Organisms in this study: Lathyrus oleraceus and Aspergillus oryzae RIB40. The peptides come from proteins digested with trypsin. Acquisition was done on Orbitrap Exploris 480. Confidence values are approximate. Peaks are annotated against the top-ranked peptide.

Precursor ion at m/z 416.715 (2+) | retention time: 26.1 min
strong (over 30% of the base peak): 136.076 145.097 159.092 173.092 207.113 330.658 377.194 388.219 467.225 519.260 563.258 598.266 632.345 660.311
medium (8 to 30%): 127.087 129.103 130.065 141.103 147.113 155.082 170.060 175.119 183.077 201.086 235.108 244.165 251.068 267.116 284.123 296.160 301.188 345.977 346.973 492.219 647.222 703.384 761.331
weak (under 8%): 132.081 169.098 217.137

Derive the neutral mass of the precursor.
The calculation (m/z − 1.00728) × 2 returns 831.415 Da.

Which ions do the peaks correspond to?
y1-18 at 129.103, y1 at 147.113, a2 at 173.092, b2-18 at 183.077, b2 at 201.086, y2 at 244.165, b3-18 at 296.160, y3 at 301.188, y4 at 388.219, y5 at 519.260, y6 at 632.345, y7 at 703.384

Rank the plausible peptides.
EALMSGPK [99%]

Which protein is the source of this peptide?
DNA, SC020 (AO090020000640, Q2U3S3, Aspergillus oryzae), residues 440 to 447.

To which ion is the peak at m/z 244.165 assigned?
It is y2 at m/z 244.165: the last 2 residues (PK), charge 1+.

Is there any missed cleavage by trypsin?
No missed sites.

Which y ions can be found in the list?
y1, y2, y3, y4, y5, y6 and y7.